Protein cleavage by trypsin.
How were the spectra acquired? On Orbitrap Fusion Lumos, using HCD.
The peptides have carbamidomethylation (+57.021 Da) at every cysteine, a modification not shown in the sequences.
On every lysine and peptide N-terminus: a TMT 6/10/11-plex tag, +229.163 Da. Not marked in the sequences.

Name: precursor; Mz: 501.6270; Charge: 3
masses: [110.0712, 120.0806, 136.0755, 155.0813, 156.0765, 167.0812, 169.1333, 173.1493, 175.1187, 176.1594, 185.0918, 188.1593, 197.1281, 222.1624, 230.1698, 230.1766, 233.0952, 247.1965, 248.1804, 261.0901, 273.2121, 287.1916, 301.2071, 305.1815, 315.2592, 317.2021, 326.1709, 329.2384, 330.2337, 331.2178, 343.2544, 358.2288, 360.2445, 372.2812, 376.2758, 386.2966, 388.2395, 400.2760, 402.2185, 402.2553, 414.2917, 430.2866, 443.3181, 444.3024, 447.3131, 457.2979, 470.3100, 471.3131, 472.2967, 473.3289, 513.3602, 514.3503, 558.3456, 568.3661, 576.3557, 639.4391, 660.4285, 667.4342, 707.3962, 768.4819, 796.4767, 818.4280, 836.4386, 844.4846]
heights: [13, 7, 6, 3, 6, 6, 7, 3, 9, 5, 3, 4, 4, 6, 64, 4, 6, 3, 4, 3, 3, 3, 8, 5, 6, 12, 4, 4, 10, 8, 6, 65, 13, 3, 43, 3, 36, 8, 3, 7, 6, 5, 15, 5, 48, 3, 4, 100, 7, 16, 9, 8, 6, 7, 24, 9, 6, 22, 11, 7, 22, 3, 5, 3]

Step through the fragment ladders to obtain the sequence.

The precursor ion at m/z 501.6270 carries charge 3+, so its neutral mass is 1501.859 Da.

From the C-terminus, the y series, with water plus one proton (19.018) as its origin:
y1 376.2758: +357.2580 = K(+229.16)
y2 447.3131: +71.0373 = A
y3 576.3557: +129.0426 = E
y4 707.3962: +131.0405 = M
y5 836.4386: +129.0424 = E
Delta mass, final y ion to intact peptide (MH+): 666.43 = a stretch that the mass alone does not identify

b series, read from the N-terminus, starting from a proton (1.007):
b1 358.2288: +357.2215 = Q with the terminal +229.16
b2 471.3131: +113.0843 = L/I
b3 568.3661: +97.0530 = P
b4 667.4342: +99.0681 = V
b5 796.4767: +129.0425 = E

The matching peptide is QIPVEMEAK; 1501.858 Da is its calculated mass. These steps cannot tell L from I.

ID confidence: firm, 99%
Fragment ions: 169.13 = int. PV-CO, 197.13 = int. PV, 230.17 = cleaved tag, 233.10 = int. EM-CO, 261.09 = int. EM, 326.17 = int. PVE, 330.23 = a1, 358.23 = b1, 376.28 = y1, 430.29 = y2-NH3, 443.32 = a2, 447.31 = y2, 471.31 = b2, 558.35 = y3-H2O, 568.37 = b3, 576.36 = y3, 639.44 = a4, 667.43 = b4, 707.40 = y4, 768.48 = a5, 796.48 = b5, 818.43 = y5-H2O, 836.44 = y5